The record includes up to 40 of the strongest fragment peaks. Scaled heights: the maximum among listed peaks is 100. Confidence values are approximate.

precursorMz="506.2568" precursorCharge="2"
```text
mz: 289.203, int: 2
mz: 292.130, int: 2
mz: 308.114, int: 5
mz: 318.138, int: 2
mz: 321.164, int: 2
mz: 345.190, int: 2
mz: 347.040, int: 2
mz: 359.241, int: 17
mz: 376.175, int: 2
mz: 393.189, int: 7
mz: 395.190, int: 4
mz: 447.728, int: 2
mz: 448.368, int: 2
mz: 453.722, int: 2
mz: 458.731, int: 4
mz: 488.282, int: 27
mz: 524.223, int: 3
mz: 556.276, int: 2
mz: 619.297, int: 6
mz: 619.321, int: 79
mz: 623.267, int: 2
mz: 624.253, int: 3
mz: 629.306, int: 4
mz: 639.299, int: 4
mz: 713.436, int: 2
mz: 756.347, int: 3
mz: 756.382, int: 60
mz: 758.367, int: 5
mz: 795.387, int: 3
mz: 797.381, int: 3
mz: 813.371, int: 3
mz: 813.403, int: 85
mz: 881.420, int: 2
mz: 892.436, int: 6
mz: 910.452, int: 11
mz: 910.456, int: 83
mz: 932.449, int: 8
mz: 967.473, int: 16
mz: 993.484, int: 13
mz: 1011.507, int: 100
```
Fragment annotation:
| m/z | ion |
|---|---|
| 359.241 | y3 |
| 488.282 | y4 |
| 619.321 | y5 |
| 756.382 | y6 |
| 813.403 | y7 |
| 910.456 | y8 |
| 393.189 | b4 |
| 524.223 | b5 |
| 795.387 | y7-H2O |
| 892.436 | y8-H2O |
| 318.138 | b6-H2O^2 |
| 1011.507 | precursor |
Putative peptide: TPGHMEAIR - 0.99
Mods: none
Elemental formula: C42H70N14O13S
Calculated mass: 1010.4967 Da
Precursor mass error: +2.3 ppm
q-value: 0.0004
Taxon: Caulobacter vibrioides

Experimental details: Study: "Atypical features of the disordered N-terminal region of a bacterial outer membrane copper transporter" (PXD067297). Organism of origin: Caulobacter vibrioides NA1000. Periplasmic/OM extraction with Zwittergent, FASP digestion with trypsin or trypsin/Glu-C, nanoElute C18 column, timsTOF Pro PASEF, Mascot search. Sample conditions: strain: NA1000; medium: PYE. The proteins were cleaved with trypsin. Instrument of acquisition: timsTOF Pro.